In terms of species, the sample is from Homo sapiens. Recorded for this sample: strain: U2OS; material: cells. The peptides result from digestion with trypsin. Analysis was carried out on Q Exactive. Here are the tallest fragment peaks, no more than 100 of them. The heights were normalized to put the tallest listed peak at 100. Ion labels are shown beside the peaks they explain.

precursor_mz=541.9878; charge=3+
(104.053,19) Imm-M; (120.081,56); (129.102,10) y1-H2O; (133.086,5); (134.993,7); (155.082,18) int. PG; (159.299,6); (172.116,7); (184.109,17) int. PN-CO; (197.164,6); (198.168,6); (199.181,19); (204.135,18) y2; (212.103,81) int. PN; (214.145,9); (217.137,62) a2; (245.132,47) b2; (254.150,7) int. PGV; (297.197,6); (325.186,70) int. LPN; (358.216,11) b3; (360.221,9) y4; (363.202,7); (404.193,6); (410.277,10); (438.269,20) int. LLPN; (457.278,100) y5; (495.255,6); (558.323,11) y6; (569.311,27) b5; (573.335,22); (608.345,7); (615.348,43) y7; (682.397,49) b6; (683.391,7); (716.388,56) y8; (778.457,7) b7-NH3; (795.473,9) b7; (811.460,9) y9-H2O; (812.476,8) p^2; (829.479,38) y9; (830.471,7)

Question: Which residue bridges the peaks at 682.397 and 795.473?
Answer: A gap of 113.076 fits leucine or isoleucine (L/I), residue mass 113.084.

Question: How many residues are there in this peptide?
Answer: Length: 16 residues.

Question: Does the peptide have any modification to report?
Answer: Modifications to report: none.

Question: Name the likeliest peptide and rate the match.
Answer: MLLPNILLTGTPGVGK (confidence 99%)

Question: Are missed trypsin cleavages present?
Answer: Count: 0.

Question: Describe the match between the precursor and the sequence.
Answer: Theoretical m/z 541.9883; mass error -0.8 ppm.